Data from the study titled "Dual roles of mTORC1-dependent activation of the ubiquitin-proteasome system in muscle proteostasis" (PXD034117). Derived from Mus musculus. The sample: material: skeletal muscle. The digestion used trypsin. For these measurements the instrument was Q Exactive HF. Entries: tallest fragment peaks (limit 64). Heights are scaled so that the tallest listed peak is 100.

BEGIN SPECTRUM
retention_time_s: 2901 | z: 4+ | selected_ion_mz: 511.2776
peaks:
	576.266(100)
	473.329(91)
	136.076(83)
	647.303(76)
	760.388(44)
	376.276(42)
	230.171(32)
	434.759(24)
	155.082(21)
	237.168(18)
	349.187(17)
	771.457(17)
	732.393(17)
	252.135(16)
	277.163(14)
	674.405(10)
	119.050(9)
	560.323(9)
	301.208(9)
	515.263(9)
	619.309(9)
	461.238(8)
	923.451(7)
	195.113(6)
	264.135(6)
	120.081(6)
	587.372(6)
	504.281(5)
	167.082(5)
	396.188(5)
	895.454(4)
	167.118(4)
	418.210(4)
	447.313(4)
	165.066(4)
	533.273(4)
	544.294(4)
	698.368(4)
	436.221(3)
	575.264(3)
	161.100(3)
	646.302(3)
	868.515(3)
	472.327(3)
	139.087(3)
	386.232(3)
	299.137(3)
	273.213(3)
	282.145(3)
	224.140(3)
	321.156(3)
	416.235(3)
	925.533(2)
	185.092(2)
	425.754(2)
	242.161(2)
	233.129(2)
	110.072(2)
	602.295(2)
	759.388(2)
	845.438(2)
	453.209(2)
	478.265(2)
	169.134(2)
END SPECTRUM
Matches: {"(tmt)-AC(cam)DALYPPGPPSNPK(tmt)": "99%"}
Modifications: a TMT 6/10/11-plex tag on the N-terminus, carbamidomethylation on C2 and a TMT 6/10/11-plex tag on K15; Formula: C86[13C]8H146N20[15N]2O26S; Mass error: +5.1 ppm; Cleavages seen: 13 of 14; Protein match: Titin (Ttn, A2ASS6); Organism: Mus musculus; Measured neutral mass: 2041.081 Da
Annotated peaks: 376.276 y1; 473.329 y2; 237.168 y2++; 587.372 y3; 674.405 y4; 771.457 y5; 386.232 y5++; 868.515 y6; 434.759 y6++; 925.533 y7; 560.323 y9++; 301.208 b1; 461.238 b2; 576.266 b3; 647.303 b4; 760.388 b5; 923.451 b6; 425.754 y6-H2O++; 273.213 a1; 619.309 a4; 732.393 a5; 895.454 a6; 155.082 PG internal; 167.082 PS-H2O internal; 167.118 PP-CO internal; 185.092 PS internal; 195.113 PP internal; 252.135 PPG internal; 264.135 PPS-H2O internal; 282.145 PPS internal; 299.137 PSN internal; 349.187 PPGP internal; 396.188 PPSN internal; 436.221 PGPPS internal; 533.273 PPGPPS internal; 136.076 Y immonium; 230.171 tag ion